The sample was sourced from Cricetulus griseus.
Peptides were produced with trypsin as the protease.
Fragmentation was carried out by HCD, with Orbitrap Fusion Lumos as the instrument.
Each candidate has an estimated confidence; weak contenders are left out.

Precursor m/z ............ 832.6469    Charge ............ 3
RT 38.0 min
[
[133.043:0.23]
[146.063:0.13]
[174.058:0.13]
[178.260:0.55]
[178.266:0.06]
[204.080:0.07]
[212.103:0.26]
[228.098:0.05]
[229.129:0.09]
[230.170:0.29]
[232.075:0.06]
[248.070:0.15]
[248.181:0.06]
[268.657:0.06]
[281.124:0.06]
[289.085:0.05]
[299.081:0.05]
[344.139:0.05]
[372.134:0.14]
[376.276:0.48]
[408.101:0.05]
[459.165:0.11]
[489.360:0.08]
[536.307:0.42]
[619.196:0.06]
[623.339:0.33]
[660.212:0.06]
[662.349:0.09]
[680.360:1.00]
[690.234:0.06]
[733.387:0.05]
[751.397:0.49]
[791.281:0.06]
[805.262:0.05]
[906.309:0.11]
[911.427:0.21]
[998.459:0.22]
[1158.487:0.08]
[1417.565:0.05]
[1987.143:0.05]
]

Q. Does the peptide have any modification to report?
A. Yes, report acetylation on the N-terminus, carbamidomethylation on C5, carbamidomethylation on C7, carbamidomethylation on C13, carbamidomethylation on C15, carbamidomethylation on C19 and a TMT 6/10/11-plex tag on K20.

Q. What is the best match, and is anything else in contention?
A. (ac)-MDPNC(cam)SC(cam)ATDGSC(cam)SC(cam)AGSC(cam)K(tmt)
Est. probability: 99%
Could also be: none

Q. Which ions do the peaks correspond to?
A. 133.043 -> C(cam) immonium | 146.063 -> a1 | 174.058 -> b1 | 204.080 -> int C(cam)A-28 | 212.103 -> int PN | 230.170 -> cleaved tag | 232.075 -> int C(cam)A | 248.070 -> int C(cam)S | 268.657 -> y2^2 | 289.085 -> b2 | 372.134 -> int PNC(cam) | 376.276 -> y1 | 408.101 -> int C(cam)SC(cam) | 459.165 -> int PNC(cam)S | 536.307 -> y2 | 619.196 -> int PNC(cam)SC(cam) | 623.339 -> y3 | 660.212 -> b5 | 662.349 -> y4-18 | 680.360 -> y4 | 690.234 -> int PNC(cam)SC(cam)A | 733.387 -> y5-18 | 751.397 -> y5 | 911.427 -> y6 | 998.459 -> y7 | 1158.487 -> y8 | 1417.565 -> y11

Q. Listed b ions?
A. b1, b2 and b5.

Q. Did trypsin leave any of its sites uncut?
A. There are none.

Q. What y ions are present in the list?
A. y1, y2, y3, y4, y5, y6, y7, y8 and y11.

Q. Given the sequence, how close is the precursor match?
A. Expected m/z 832.6457; deviation +1.4 ppm.